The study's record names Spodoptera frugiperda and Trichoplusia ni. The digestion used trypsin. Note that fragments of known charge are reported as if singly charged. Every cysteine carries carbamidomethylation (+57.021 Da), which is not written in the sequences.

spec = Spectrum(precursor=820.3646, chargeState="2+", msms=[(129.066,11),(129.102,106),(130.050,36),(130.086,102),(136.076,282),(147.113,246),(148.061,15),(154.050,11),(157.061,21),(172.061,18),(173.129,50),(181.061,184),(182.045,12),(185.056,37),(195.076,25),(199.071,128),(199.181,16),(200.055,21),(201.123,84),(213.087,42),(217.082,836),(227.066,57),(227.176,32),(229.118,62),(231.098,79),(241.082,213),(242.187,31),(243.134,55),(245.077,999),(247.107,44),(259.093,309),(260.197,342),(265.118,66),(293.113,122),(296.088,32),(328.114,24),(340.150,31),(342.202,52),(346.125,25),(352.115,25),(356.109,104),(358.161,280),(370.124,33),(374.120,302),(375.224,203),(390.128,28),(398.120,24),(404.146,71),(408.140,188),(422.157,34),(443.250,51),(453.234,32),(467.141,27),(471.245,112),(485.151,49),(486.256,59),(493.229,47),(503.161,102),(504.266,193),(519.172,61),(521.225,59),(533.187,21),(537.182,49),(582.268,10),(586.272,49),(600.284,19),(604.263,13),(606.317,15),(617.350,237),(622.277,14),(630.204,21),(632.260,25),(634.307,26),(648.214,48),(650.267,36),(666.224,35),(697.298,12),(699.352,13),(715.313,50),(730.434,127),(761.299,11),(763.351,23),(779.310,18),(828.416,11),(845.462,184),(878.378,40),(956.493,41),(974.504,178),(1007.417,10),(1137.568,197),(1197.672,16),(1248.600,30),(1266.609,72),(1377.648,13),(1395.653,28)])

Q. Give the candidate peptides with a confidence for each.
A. DEEEYEDILEDIK - 0.99

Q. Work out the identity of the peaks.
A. 129.10 is y1-H2O | 130.09 is y1-NH3 | 136.08 is imm(Y) | 147.11 is y1 | 199.18 is int. IL-CO | 201.12 is int. DI-CO | 217.08 is a2 | 227.07 is b2-H2O | 227.18 is int. IL | 229.12 is int. DI | 231.10 is int. EE-CO | 241.08 is int. EE-H2O | 242.19 is y2-H2O | 243.13 is int. LE | 245.08 is b2 | 259.09 is int. EE | 260.20 is y2 | 265.12 is int. EY-CO | 293.11 is int. EY | 340.15 is int. EDI-H2O | 342.20 is int. DIL | 346.13 is a3 | 356.11 is b3-H2O | 358.16 is int. EDI | 374.12 is b3 | 375.22 is y3 | 390.13 is int. YED-H2O | 404.15 is int. EEY-H2O | 408.14 is int. YED | 422.16 is int. EEY | 471.25 is int. EDIL | 485.15 is b4-H2O | 486.26 is y4-H2O | 503.16 is b4 | 504.27 is y4 | 521.23 is int. YEDI | 537.18 is int. EYED | 617.35 is y5 | 648.21 is b5-H2O | 666.22 is b5 | 730.43 is y6 | 845.46 is y7 | 956.49 is y8-H2O | 974.50 is y8 | 1137.57 is y9 | 1248.60 is y10-H2O | 1266.61 is y10 | 1377.65 is y11-H2O | 1395.65 is y11

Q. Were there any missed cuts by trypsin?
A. No.

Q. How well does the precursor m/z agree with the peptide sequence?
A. With a calculated m/z of 820.3647, the error comes to -0.1 ppm.

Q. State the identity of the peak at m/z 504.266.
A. The signal at m/z 504.266 corresponds to y4, namely the last 4 residues (EDIK), charge 1+.

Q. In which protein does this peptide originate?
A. Splicing factor U2AF subunit (LOC118264177, A0A2H1V9C0, Spodoptera frugiperda), residues 336 to 348; the same sequence is also encoded elsewhere (other genes: 1).